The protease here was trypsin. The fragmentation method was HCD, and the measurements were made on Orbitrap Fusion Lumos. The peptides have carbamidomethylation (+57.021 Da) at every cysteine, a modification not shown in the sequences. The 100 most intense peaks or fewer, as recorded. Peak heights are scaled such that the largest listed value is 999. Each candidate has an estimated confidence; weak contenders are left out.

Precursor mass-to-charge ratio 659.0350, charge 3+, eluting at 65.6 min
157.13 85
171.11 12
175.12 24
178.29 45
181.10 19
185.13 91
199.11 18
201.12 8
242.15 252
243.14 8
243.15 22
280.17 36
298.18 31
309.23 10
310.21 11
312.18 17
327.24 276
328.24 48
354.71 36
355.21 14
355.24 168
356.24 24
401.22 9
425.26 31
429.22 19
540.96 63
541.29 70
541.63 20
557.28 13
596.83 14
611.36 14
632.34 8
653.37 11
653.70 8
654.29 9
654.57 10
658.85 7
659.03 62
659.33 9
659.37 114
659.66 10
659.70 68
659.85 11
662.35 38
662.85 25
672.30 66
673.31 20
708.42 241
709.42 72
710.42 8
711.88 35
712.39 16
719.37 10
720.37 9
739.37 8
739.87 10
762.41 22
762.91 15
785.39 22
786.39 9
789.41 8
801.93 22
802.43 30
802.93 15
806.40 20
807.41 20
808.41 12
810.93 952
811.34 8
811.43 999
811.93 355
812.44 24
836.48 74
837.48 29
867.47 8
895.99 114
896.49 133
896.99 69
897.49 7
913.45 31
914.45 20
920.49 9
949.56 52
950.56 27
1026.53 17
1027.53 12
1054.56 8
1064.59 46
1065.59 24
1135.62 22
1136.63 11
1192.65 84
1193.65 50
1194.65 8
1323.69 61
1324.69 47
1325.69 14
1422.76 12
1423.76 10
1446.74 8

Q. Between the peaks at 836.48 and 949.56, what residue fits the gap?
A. A difference of 113.08 is observed; it matches leucine or isoleucine (L/I), residue mass 113.08.

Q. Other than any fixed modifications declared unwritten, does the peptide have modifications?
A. No, none to report.

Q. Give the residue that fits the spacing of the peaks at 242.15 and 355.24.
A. Difference 113.09, in line with leucine or isoleucine (L/I) (residue mass 113.08).

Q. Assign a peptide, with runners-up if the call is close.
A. ALGIPTVMGADIQPSVLHR
Assignment confidence: confident, 99%

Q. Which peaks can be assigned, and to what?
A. 811.43 (y15++ isotope), 810.93 (y15++), 811.93 (y15++ 2nd isotope), 327.24 (a4), 242.15 (b3), 708.42 (y6), 355.24 (b4), 896.49 (y17++ isotope), 659.37 (prec+++ isotope), 895.99 (y17++), 185.13 (b2), 157.13 (a2), 1192.65 (y11), 836.48 (y7), 709.42 (y6 isotope), 896.99 (y17++ 2nd isotope), 659.70 (prec+++ 2nd isotope), 659.03 (prec+++), 1323.69 (y12), 949.56 (y8), 1193.65 (y11 isotope), 328.24 (a4 isotope), 1324.69 (y12 isotope), 1064.59 (y9), 662.35 (y12++), 354.71 (y6++), 280.17 (int(PTV-H2O)), 711.88 (y13++), 425.26 (y3), 298.18 (int(PTV)), 802.43 (y15-NH3++), 837.48 (y7 isotope), 950.56 (y8 isotope), 662.85 (y12++ isotope), 812.44 (y15++ 3rd isotope), 356.24 (b4 isotope), 175.12 (y1), 1065.59 (y9 isotope), 762.41 (y14++), 1135.62 (y10), 243.15 (b3 isotope), 801.93 (y15-H2O++), 181.10 (int(PT-H2O)), 429.22 (int(PTVM)), 199.11 (int(PT)), 1026.53 (b11), 312.18 (y2), 712.39 (y13++ isotope), 802.93 (y15-NH3++ isotope), 762.91 (y14++ isotope), 611.36 (y5), 596.83 (y11++), 355.21 (y6++ isotope), 1325.69 (y12 2nd isotope), 557.28 (int(PTVMGA)), 1422.76 (y13), 171.11 (int(LG)), 1027.53 (b11 isotope), 1136.63 (y10 isotope), 1423.76 (y13 isotope), 710.42 (y6 2nd isotope), 867.47 (y16++), 1194.65 (y11 2nd isotope), 201.12 (int(TV)), 897.49 (y17++ 3rd isotope)

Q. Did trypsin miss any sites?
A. No, none.

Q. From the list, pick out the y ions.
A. y1, y2, y3, y5, y6, y7, y8, y9, y10, y11, y12, y13, y14, y15, y16 and y17.